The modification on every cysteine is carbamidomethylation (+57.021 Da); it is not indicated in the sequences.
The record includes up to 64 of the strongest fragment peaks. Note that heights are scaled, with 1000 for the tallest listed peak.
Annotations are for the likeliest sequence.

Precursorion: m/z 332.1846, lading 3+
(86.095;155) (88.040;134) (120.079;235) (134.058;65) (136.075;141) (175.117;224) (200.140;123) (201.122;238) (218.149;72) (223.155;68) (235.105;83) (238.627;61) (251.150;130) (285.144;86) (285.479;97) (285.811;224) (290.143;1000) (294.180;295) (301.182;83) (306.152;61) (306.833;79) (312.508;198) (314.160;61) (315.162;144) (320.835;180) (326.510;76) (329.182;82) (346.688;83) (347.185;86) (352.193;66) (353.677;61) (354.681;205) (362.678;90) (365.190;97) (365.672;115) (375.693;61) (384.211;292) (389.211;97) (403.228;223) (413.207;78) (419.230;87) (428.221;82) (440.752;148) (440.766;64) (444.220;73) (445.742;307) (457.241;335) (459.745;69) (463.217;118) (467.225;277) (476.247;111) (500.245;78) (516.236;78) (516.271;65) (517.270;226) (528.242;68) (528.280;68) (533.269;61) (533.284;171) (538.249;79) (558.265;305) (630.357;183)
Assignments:
- y(1) +R, 175.117
- y(2) +D, 290.143
- y(3) +L, 403.228
- y(4) +N, 517.270
- y(5) +L, 630.357
- y(6)^2+ +H, 384.211
- y(7)^2+ +I, 440.752
- b(3) +NIH, 365.190
- y(4)-NH3, 500.245
- y(6)-NH3^2+, 375.693
- b(3)-H2O, 347.185
- a(2), 200.140
- precursor-NH3^3+, 326.510
- Imm-L/I, 86.095
- Imm-D, 88.040
ID: NIHLNLDR
Estimated probability: 99%
Molecular formula: C42H71N15O13
Monoisotopic mass: 993.5356 Da
Error: -3.6 ppm
Bond coverage: 7 of 7
Protein match: RNA-binding protein 8A (RBM8A, Q9Y5S9)
Stretches of unproven order: none

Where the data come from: The specimen is from Homo sapiens. Sample details: strain: 201B7 induced pluripotent stem cell line (passage 32); material: cell lysate tryptic digest. Digestion was done with trypsin. Instrument used: TripleTOF 5600.